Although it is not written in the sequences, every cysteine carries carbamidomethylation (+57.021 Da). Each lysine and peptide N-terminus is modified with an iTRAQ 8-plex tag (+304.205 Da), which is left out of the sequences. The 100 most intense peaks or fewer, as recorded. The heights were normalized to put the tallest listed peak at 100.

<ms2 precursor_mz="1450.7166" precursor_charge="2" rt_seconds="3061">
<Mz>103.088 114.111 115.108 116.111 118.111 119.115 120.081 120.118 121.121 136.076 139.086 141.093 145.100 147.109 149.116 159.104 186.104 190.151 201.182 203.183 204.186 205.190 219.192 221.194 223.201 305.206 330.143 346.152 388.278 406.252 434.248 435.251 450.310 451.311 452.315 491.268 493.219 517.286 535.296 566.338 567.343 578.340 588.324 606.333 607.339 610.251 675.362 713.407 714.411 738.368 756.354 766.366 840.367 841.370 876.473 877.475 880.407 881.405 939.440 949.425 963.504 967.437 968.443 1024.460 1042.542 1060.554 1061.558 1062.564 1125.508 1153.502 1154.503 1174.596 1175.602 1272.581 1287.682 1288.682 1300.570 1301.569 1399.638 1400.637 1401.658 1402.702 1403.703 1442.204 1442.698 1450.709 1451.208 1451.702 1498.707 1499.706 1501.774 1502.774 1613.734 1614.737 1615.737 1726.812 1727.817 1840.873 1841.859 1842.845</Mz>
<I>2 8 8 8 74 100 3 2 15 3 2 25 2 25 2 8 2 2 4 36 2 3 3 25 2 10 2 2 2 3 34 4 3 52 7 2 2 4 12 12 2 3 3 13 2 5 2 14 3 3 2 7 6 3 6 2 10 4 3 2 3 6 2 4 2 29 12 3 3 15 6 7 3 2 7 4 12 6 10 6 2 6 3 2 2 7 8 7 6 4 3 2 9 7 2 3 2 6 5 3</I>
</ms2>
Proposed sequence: ETACNSGEFVVDLNPSYFDK (99%)
Modifications: only the fixed ones
Monoisotopic mass: 2899.4159 Da
Error: +0.9 ppm
Explained intensity: 76%
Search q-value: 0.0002
Order not fixed by the main ion series: none
Peak assignments:
tag reporter: 114.111
tag reporter: 115.108
tag reporter: 116.111
tag reporter: 118.111
tag reporter: 119.115
tag reporter: 120.118
tag reporter: 121.121
immonium Y: 136.076
a(1): 406.252
b(1): 434.248
b(1) isotope: 435.251
y(1): 451.311
y(1) isotope: 452.315
b(2)-18: 517.286
b(2): 535.296
y(2): 566.338
y(2) isotope: 567.343
a(3): 578.340
b(3)-18: 588.324
b(3): 606.333
b(3) isotope: 607.339
int(PSYFD): 610.251
y(3): 713.407
y(3) isotope: 714.411
a(4): 738.368
b(4): 766.366
y(4): 876.473
y(4) isotope: 877.475
b(5): 880.407
b(5) isotope: 881.405
a(6): 939.440
b(6)-18: 949.425
y(5): 963.504
b(6): 967.437
b(6) isotope: 968.443
b(7): 1024.460
y(6)-18: 1042.542
y(6): 1060.554
y(6) isotope: 1061.558
y(6) 2nd isotope: 1062.564
a(8): 1125.508
b(8): 1153.502
b(8) isotope: 1154.503
y(7): 1174.596
y(7) isotope: 1175.602
a(9): 1272.581
y(8): 1287.682
y(8) isotope: 1288.682
b(9): 1300.570
b(9) isotope: 1301.569
b(10): 1399.638
b(10) isotope: 1400.637
y(9): 1402.702
y(9) isotope: 1403.703
parent^2+: 1450.709
parent^2+ isotope: 1451.208
parent^2+ 2nd isotope: 1451.702
b(11): 1498.707
b(11) isotope: 1499.706
y(10): 1501.774
y(10) isotope: 1502.774
b(12): 1613.734
b(12) isotope: 1614.737
b(12) 2nd isotope: 1615.737
b(13): 1726.812
b(13) isotope: 1727.817
b(14): 1840.873

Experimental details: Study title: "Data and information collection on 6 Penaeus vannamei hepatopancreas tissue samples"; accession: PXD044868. Source species: Penaeus vannamei. Experimental condition: material: hepatopancreas; treatment: white spot syndrome virus infection; time: 12 h post infection. Proteins were digested with trypsin. Source instrument: Q Exactive HF.